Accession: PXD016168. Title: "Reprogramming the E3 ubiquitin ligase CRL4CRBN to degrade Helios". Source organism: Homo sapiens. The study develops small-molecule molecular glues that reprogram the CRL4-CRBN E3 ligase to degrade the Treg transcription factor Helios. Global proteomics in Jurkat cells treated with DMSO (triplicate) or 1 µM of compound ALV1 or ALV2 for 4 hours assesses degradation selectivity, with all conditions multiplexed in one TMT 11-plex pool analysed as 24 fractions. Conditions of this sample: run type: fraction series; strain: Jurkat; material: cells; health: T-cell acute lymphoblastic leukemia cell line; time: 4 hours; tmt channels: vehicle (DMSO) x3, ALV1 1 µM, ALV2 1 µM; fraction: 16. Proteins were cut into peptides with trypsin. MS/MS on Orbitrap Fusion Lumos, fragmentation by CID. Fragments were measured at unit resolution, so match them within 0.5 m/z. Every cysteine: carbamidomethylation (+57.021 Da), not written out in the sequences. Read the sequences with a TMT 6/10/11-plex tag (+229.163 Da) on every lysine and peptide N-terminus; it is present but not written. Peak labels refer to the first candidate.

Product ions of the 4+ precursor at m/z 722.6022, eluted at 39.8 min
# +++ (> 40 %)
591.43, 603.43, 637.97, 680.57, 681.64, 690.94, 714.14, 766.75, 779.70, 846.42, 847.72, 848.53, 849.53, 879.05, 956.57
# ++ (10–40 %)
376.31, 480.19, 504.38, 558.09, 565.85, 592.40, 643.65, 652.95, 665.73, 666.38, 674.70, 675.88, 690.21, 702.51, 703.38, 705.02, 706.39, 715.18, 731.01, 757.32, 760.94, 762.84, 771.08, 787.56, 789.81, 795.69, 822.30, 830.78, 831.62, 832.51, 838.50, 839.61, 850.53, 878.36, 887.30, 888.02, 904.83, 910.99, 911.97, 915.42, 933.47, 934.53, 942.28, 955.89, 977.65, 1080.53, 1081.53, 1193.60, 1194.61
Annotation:
376.31 y1
504.38 y2
565.85 y12+++
591.43 y3
592.40 y3 iso1
603.43 b4 or y13+++
637.97 b15+++
665.73 b10++
680.57 b16+++
766.75 b18+++
779.70 y11++
787.56 b12++
795.69 b19+++
830.78 b13++
846.42 b6
849.53 y5
850.53 y5 iso1
904.83 y13++
915.42 b7-H2O
933.47 b7
934.53 b7 iso1
955.89 b15++
977.65 y6
1080.53 b8
1081.53 b8 iso1
1193.60 b9
1194.61 b9 iso1
Peptide call: GNSDQDSFLHENSLHQEESQK 0.99
Modified residues: only the fixed ones; Elemental formula: C115[13C]8H189N33[15N]2O45; Theoretical neutral mass: 2886.3786 Da; Precursor error: +0.4 ppm; Matched intensity: 45%; Cleavages seen: 12 of 20; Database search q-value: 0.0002; Protein: Oxidation resistance protein 1 (OXR1, Q8N573); Protein's organism: Homo sapiens; Precursor neutral mass: 2886.380 Da; Stretches of unproven order: G1-D6, E11-N12, L14-H15